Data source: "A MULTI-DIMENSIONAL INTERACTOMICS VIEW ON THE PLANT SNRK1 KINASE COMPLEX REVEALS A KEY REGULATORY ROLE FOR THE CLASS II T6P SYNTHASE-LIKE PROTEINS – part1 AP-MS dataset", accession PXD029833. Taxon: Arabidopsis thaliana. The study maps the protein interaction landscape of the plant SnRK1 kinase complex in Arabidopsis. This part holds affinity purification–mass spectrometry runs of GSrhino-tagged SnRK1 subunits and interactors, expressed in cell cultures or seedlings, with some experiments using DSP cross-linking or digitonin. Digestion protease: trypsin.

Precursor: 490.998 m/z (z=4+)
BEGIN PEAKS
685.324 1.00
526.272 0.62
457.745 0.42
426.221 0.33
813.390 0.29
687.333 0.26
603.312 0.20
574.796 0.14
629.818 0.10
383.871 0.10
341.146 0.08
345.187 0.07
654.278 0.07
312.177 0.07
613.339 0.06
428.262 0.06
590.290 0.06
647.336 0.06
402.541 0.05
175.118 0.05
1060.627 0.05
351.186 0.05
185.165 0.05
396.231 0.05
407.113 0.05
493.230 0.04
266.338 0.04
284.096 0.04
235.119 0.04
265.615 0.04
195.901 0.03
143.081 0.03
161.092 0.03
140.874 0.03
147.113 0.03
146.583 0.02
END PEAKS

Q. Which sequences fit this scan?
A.
1) STRPQDAGPHARPPSSSGR, probability 0.99

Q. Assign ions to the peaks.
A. {"b(6)": 685.324, "y(10)^2+": 526.272, "y(9)^2+": 457.745, "y(13)^3+": 426.221, "b(8)": 813.390, "y(7)": 687.333, "y(12)^2+": 603.312, "y(11)^2+": 574.796, "y(13)-H2O^2+": 629.818, "internal PQD": 341.146, "b(3)": 345.187, "y(6)": 590.290, "y(12)^3+": 402.541, "y(1)": 175.118, "y(10)^3+": 351.186, "y(5)": 493.230, "internal PH": 235.119, "a(2)": 161.092}

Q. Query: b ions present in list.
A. b3, b6 and b8.